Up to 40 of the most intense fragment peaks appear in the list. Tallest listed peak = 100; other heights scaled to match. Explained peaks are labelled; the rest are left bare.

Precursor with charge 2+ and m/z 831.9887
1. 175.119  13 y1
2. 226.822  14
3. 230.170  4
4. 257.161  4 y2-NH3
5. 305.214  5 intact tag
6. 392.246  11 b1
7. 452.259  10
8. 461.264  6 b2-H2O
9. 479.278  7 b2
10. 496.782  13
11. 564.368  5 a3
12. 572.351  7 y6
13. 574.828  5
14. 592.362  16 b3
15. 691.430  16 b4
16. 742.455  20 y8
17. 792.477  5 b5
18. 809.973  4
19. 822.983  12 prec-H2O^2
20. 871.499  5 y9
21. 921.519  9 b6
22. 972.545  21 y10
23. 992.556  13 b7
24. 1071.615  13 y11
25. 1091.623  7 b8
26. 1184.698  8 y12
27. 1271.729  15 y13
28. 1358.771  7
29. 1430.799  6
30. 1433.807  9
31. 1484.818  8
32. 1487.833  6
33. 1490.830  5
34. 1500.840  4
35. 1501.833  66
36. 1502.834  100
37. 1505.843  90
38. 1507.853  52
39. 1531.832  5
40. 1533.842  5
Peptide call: [TMTpro]-SSLVTEAVGAGLVR
How sure: firm
Modified residues: a TMTpro tag on the N-terminus | Chemical formula: C66[13C]7H128N18[15N]2O23 | Calculated mass: 1661.9637 Da | Error: -0.5 ppm | Bond coverage: 9 of 13 | Residues whose order the peaks leave open: G9-V13

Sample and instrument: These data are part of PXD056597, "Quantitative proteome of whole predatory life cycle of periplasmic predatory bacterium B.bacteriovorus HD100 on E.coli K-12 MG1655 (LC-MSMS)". The sample is from Bdellovibrio bacteriovorus HD100. Peptides were produced with trypsin as the protease. Run on Orbitrap Fusion Lumos.